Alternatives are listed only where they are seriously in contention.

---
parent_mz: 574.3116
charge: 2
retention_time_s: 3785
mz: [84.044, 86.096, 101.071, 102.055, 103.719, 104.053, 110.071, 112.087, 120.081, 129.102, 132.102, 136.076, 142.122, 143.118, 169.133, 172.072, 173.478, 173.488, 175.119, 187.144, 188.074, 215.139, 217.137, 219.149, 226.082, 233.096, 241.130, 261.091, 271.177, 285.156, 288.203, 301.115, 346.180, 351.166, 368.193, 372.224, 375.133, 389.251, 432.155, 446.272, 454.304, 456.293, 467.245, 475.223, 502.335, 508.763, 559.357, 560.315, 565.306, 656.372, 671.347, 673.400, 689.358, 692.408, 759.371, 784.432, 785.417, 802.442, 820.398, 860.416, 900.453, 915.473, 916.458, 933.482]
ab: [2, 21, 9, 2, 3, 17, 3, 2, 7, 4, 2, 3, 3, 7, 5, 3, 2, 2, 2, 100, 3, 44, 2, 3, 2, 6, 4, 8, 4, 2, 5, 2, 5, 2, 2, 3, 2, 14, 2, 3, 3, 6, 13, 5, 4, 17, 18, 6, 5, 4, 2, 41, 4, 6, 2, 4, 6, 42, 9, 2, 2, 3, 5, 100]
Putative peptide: TLMENGITRL
Probability: 99%
PTMs: none; Intensity explained: 82%; Bonds covered: 8 of 9; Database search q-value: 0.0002; Organism: Homo sapiens; Measured neutral mass: 1146.609 Da; Residues the ladder does not order: T1-L2
Ions assigned: 187.14 = a2, 933.48 = y8, 215.14 = b2, 802.44 = y7, 673.40 = y6, 86.10 = L/I immonium, 559.36 = y5, 508.76 = b9++, 104.05 = M immonium, 389.25 = y3, 467.25 = y8++, 261.09 = internal ME, 785.42 = y7-NH3, 233.10 = internal ME-CO, 916.46 = y8-NH3, 288.20 = y2, 346.18 = b3, 565.31 = p-H2O++, 475.22 = b4, 784.43 = y7-H2O, 502.34 = y4, 656.37 = y6-NH3, 271.18 = y2-NH3, 372.22 = y3-NH3, 915.47 = y8-H2O, 172.07 = internal NG, 301.12 = internal ENG, 432.16 = internal MENG, 375.13 = internal MEN, 759.37 = b7, 84.04 = E-H2O immonium, 860.42 = b8, 132.10 = y1, 285.16 = internal NGI, 102.06 = E immonium, 112.09 = R-NH3 immonium

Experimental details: The sample was sourced from Homo sapiens. The study characterises the HLA class I immunopeptidome of an Ewing sarcoma cell line expressing HLA-A*02:01 to find presented epitopes of the tumour-associated antigen LOXHD1. Cells were analysed before and after interferon gamma exposure, and the eluted peptides were fractionated into pools before LC-MS. These peptides were analyzed without prior protease digestion. Spectra from Orbitrap Fusion, fragmentation method HCD.